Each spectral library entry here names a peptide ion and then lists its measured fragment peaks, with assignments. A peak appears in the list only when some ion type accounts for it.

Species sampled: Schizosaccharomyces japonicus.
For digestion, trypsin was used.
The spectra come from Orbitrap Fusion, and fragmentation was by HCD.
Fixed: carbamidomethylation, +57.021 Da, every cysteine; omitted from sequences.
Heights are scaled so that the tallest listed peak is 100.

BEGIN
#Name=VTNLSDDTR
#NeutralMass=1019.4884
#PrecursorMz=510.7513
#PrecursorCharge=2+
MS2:
mass=173.128;height=20 "a2",
mass=201.122;height=13 "b2",
mass=216.097;height=6 "internal-TN",
mass=276.166;height=33 "y2",
mass=297.154;height=9 "b3-H2O",
mass=315.165;height=9 "b3",
mass=329.180;height=21 "internal-TNL",
mass=506.218;height=10 "y4",
mass=593.250;height=85 "y5",
mass=706.334;height=46 "y6",
mass=803.347;height=17 "y7-NH3",
mass=820.375;height=100 "y7",
mass=921.422;height=31 "y8"
END
Confidence in the match: confident